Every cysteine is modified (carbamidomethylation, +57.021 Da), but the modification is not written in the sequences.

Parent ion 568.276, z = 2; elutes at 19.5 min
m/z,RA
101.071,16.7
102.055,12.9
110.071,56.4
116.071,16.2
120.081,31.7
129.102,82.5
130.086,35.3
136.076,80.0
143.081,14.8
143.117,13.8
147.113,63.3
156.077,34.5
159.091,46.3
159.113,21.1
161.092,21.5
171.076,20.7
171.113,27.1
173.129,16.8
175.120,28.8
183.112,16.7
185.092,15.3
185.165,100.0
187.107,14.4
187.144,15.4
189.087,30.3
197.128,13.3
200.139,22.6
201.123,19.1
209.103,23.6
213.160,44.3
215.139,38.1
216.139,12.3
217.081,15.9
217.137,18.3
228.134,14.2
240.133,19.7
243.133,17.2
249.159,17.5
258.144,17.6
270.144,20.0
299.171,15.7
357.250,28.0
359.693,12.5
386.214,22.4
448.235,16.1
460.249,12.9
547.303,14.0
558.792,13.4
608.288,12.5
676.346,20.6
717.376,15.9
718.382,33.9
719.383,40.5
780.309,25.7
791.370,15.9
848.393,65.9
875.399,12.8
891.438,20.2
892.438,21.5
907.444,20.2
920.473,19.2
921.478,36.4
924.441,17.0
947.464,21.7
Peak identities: y1 +R = 175.120, y3 +LC = 448.235, y4 +V = 547.303, y5 +E = 676.346, y6 +D = 791.370, y7 +G = 848.393, y8 +V = 947.464, b2 +ST = 189.087, b2-H2O = 171.076, b3-H2O = 270.144, a2 = 161.092, Imm-E = 102.055
Proposed peptide: STVGDEVLCR
Certainty: 99%
Modified residues: only the fixed ones
Molecular formula: C45H78N14O18S
Monoisotopic mass: 1134.5339 Da
Bond coverage: 7 of 9
Precursor neutral mass: 1134.537 Da

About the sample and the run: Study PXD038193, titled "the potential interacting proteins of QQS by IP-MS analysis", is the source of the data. The sample was taken from Arabidopsis thaliana. Conditions of this sample: material: anthers; time: flower stage 12-15; genotype: QQS overexpression (35S:QQS-Flag); extract: anti-FLAG immunoprecipitation. The digest was prepared with trypsin. Fragmentation by HCD; spectra measured on LTQ.